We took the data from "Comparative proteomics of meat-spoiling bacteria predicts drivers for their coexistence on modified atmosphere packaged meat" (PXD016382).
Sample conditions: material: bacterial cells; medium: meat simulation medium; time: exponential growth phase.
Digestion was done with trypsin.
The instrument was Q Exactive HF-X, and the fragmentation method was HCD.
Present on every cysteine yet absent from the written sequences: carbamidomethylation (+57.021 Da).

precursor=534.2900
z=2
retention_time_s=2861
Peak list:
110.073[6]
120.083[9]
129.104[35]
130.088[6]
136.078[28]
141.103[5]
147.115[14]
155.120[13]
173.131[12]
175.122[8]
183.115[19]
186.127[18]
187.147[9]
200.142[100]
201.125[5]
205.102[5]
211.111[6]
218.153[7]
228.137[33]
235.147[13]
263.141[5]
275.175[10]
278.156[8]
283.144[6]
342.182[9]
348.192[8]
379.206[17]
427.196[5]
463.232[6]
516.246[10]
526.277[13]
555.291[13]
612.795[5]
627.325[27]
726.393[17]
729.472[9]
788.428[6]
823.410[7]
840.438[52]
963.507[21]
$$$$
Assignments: 147.115 -> y1 +K, 278.156 -> y2 +M, 379.206 -> y3 +T, 526.277 -> y4 +F, 627.325 -> y5 +T, 726.393 -> y6 +V, 840.438 -> y7 +N, 228.137 -> b2 +NL, 342.182 -> b3 +N, 129.104 -> y1-H2O, 130.088 -> y1-NH3, 823.410 -> y7-NH3, 211.111 -> b2-NH3, 200.142 -> a2, 173.131 -> internal-VT-CO, 183.115 -> internal-VT-H2O, 201.125 -> internal-VT, 120.083 -> Imm-F
Call: NLNVTFTMK
Chance of being right: 99%
Modifications: none
Explained intensity: 64%
Backbone bonds with an ion: 7 of 8
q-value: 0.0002
Observed mass: 1066.565 Da